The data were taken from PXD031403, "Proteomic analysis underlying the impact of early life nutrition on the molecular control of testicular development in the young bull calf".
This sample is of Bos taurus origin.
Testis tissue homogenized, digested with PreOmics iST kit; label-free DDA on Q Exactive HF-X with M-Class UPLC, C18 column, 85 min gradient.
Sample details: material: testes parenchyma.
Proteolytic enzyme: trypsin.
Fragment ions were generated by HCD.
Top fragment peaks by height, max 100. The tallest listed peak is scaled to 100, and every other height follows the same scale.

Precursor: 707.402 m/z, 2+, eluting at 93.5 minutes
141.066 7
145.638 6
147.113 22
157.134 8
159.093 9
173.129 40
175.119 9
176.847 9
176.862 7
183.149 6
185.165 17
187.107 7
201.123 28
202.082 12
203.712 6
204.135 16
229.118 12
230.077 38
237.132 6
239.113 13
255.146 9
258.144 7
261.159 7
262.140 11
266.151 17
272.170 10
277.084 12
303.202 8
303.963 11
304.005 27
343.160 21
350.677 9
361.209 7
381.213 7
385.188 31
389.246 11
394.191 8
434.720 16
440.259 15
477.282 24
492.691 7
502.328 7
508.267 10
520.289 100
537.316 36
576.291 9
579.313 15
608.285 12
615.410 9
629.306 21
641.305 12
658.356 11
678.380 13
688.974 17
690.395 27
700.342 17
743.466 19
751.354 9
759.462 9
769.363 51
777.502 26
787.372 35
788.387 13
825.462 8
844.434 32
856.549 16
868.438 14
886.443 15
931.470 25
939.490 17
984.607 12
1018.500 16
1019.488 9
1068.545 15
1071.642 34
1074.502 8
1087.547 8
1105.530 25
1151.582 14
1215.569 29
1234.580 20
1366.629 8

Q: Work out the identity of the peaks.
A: 147.113 = y1; 202.082 = a2; 230.077 = b2; 258.144 = y2-H2O; 343.160 = b3; 502.328 = y4; 615.410 = y5; 743.466 = y6; 856.549 = y7; 984.607 = y8; 1071.642 = y9

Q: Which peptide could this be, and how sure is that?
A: NDLSQLQLLIEK
Reliability: confident
Apparently also in the isolation window: HTFSGVASVESSSGEAFHVGK, charge 3, m/z 707.34; its peaks: 204.135 = y2; 239.113 = b2; 303.202 = y3; 440.259 = y4; 629.306 = b6; 700.342 = b7; 787.372 = b8; 844.434 = y8; 886.443 = b9; 931.470 = y9; 1018.500 = y10; 1105.530 = y11